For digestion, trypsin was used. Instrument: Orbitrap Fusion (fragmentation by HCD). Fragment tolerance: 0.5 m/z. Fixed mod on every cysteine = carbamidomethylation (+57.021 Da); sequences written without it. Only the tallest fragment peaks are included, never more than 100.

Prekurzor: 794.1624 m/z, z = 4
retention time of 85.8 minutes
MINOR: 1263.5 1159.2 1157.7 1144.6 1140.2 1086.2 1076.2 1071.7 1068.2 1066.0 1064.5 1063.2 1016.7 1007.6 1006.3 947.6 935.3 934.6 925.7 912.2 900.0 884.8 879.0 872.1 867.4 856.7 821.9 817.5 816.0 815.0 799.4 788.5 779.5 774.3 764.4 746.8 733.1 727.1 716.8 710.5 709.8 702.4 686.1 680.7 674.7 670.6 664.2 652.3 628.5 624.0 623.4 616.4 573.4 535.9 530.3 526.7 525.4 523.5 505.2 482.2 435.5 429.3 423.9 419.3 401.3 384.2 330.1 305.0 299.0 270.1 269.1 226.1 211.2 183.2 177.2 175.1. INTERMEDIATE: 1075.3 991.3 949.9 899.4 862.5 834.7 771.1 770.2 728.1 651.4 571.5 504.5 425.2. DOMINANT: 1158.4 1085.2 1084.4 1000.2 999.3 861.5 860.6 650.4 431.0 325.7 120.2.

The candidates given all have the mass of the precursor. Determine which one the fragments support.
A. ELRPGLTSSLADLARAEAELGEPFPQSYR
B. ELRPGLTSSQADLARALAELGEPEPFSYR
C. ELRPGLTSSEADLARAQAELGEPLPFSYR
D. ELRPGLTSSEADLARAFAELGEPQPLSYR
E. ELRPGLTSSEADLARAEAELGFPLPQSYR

Which one? E, ELRPGLTSSEADLARAEAELGFPLPQSYR. For the b and y ions, the match counts are 11 for A, 10 for B, 17 for C, 25 for D and 27 for E.

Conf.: 98%
Explained peaks:
| m/z | ion |
|---|---|
| 120.2 | Imm-F |
| 175.1 | y1 |
| 325.7 | y5++ |
| 425.2 | y3 |
| 431.0 | y7++ |
| 504.5 | y8++ |
| 571.5 | b11++ |
| 650.4 | y5 |
| 834.7 | b16++ |
| 860.6 | y7 |
| 861.5 | y7 13C |
| 867.4 | y15++ |
| 899.4 | b17++ |
| 934.6 | b18++ |
| 999.3 | b19++ |
| 1064.5 | y9 |
| 1075.3 | b21-H2O++ |
| 1084.4 | b21++ |
| 1157.7 | b22++ |